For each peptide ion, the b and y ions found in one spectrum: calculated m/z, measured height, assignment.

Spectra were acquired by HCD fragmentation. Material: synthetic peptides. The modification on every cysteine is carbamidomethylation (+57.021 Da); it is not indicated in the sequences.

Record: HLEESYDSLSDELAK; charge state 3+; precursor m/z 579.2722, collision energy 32
147.113|14 y1
218.150|16 y2
251.150|23 b2
288.155|1 y5^2+
331.234|9 y3
331.671|1 y6^2+
380.193|7 b3
388.213|2 y7^2+
460.277|13 y4
481.199|2 b8^2+
509.235|15 b4
575.304|15 y5
596.267|41 b5
662.336|100 y6
759.331|12 b6
775.420|20 y7
862.452|19 y8
874.358|25 b7
961.390|17 b8
977.479|12 y9

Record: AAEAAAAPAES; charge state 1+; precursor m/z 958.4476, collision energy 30
143.081|8 b2
272.124|33 b3
306.130|7 y3
343.161|34 b4
414.198|42 b5
474.219|100 y5
485.235|14 b6
545.257|94 y6
616.294|13 y7

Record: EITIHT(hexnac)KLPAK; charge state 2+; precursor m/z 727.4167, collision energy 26
147.113|20 y1
315.203|100 y3
344.182|25 b3
428.287|19 y4
594.325|23 b5
606.353|31 y9^2+
997.568|62 y7
1110.652|23 y8
1139.631|20 b8

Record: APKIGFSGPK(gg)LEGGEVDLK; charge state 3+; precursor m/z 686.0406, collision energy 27
147.113|23 y1
169.097|19 b2
260.197|70 y2
297.192|23 b3
375.224|19 y3
410.276|31 b4
467.298|7 b5
474.292|11 y4
549.309|45 b10^2+
605.851|42 b11^2+
614.366|20 b6
649.851|62 y11^2+
660.356|16 y6
670.372|32 b12^2+
678.362|26 y12^2+
698.883|6 b13^2+
701.398|18 b7
717.378|89 y7
721.878|20 y13^2+
727.394|4 b14^2+
758.420|34 b8
791.915|9 b15^2+
795.412|10 y14^2+
823.923|42 y15^2+
841.449|6 b16^2+
846.420|100 y8
855.472|3 b9
880.465|30 y16^2+
898.963|41 b17^2+
944.512|38 y17^2+
955.505|7 b18^2+
959.504|81 y9
993.039|9 y18^2+
1097.610|9 b10
1201.642|7 y10
1298.695|6 y11